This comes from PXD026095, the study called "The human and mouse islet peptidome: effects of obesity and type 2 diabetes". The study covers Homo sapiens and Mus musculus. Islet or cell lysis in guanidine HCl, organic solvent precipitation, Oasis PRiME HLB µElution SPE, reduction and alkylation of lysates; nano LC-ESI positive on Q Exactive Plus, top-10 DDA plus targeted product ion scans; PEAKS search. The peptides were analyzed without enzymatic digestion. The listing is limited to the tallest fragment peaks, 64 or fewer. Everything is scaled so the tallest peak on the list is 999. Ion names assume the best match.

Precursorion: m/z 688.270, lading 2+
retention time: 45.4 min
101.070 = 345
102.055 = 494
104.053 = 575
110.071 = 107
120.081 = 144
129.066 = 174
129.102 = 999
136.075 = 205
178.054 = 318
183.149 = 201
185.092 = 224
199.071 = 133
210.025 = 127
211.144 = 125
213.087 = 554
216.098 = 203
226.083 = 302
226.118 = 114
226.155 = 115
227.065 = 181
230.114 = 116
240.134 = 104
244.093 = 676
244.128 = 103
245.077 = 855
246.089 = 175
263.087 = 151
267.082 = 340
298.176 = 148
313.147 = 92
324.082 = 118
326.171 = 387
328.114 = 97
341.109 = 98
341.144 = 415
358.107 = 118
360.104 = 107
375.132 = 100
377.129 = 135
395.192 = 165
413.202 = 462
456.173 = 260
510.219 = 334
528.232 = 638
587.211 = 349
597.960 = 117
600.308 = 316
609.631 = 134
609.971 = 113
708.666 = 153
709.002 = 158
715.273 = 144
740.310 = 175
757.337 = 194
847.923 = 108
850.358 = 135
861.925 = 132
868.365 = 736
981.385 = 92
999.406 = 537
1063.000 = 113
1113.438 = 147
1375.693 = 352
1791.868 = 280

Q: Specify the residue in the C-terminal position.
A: That is aspartate (D).

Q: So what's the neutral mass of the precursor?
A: Subtract 1.00728 from the m/z and multiply the result by 2: 1374.525 Da.

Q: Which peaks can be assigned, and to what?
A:
263.087 → y2 +ED
377.129 → y3 +N
213.087 → b2 +DP
326.171 → b3 +L
413.202 → b4 +S
528.232 → b5 +D
740.310 → b7 +PD
868.365 → b8 +Q
999.406 → b9 +M
1113.438 → b10 +N
245.077 → y2-H2O
360.104 → y3-NH3
395.192 → b4-H2O
510.219 → b5-H2O
850.358 → b8-H2O
185.092 → a2
298.176 → a3
183.149 → int PL-CO
211.144 → int PL
216.098 → int DQ-CO
244.093 → int DQ
246.089 → int MN
328.114 → int DPD
341.144 → int PDQ
375.132 → int DQM
456.173 → int DPDQ
715.273 → int PDQMNE
101.070 → immonium Q
102.055 → immonium E
104.053 → immonium M

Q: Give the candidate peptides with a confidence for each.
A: DPLSDPDQMNED (99%)

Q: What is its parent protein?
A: Pro-glucagon (GCG, P01275, Homo sapiens), residues 39 to 50.

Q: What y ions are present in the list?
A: y2 and y3.